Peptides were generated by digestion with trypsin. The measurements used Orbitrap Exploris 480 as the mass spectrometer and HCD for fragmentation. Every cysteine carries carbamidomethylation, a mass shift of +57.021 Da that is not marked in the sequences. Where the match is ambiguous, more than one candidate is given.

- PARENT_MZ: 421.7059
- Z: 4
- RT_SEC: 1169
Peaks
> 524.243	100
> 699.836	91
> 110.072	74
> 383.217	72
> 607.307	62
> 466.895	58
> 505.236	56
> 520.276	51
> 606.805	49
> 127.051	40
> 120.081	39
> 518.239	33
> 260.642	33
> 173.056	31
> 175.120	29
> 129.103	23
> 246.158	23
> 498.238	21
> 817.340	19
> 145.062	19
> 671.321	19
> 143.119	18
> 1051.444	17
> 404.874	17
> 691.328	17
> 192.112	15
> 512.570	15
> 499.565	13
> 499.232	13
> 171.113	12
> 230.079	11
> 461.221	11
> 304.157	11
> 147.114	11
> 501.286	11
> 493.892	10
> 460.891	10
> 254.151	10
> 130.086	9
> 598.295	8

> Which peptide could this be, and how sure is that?
#1 LGDGESRTNFSHHAR, 99%

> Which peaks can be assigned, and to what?
110.072 Imm-H; 120.081 Imm-F; 143.119 a2; 145.062 internal GD-CO; 171.113 b2; 173.056 internal GD; 175.120 y1; 192.112 y3^2; 230.079 internal GDG; 246.158 y2; 260.642 y4^2; 304.157 y5^2; 383.217 y3; 404.874 y10^3; 466.895 y12^3; 505.236 y13^3; 520.276 y4; 524.243 y14^3; 598.295 y10-NH3^2; 606.805 y10^2; 607.307 y5; 671.321 y11^2; 691.328 y12-NH3^2; 699.836 y12^2

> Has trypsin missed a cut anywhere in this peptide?
missed=1; after R7.

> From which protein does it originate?
Lamin isoform X1 (LMNA, A0ABM5F3T8, Pogona vitticeps), residues 497 to 511.